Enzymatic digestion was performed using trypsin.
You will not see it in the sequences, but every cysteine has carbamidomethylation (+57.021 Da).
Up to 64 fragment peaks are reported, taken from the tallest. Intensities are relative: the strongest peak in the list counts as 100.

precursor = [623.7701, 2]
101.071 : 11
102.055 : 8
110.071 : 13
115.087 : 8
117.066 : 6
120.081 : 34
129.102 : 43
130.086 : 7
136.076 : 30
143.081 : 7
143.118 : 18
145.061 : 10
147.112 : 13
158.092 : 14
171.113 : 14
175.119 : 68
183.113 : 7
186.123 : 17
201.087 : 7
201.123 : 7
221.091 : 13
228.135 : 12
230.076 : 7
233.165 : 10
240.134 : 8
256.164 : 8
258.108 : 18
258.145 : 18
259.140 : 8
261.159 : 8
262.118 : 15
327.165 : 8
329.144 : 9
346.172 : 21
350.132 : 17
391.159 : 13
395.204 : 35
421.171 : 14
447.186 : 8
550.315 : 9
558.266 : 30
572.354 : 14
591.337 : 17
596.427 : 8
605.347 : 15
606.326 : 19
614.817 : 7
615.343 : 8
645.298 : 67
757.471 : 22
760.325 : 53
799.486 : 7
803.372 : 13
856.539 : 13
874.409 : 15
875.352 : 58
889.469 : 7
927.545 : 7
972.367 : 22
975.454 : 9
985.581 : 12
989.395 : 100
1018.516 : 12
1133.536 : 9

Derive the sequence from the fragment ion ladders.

The 2+ precursor at m/z 623.7701 corresponds to a neutral mass of 1245.526 Da.

y series, C-terminal end first, starting from the mass of water plus a proton (19.018):
y1 175.119: +156.101 = R
y3 395.204: +220.085 = a mass that would fit G + Y
y4 558.266: +163.062 = Y
y5 645.298: +87.032 = S
y6 760.325: +115.027 = D
y7 875.352: +115.027 = D
y8 989.395: +114.043 = N
From the final y ion to the full peptide (MH+): 257.14 = a mass that would fit E + K, or R + T

b series | from N-terminus | start H+ (1.007):
b2 145.061: +144.054 = a mass that would fit G + S
b3 258.145: +113.084 = L/I

Putting the steps together: (144.054 Da)LNDDSY(220.085 Da)R. This is not a full sequence. Mass does not tell L from I, so L stands for either.

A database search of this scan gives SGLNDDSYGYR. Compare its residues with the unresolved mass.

Gap 144.054 -> SG (144.053)
Gap 220.085 -> GY (220.085)
Its calculated mass is 1245.526 Da, and the precursor gives 1245.526.

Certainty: very strong, 99%
Ion assignments:
- 117.066: a2+
- 136.076: Y immonium
- 143.118: internal GL-CO
- 145.061: b2+
- 158.092: y1-NH3+
- 171.113: internal GL
- 175.119: y1+
- 221.091: internal YG
- 228.135: internal LN
- 230.076: internal ND
- 240.134: b3-H2O+
- 258.145: b3+
- 395.204: y3+
- 558.266: y4+
- 645.298: y5+
- 760.325: y6+
- 875.352: y7+
- 972.367: y8-NH3+
- 989.395: y8+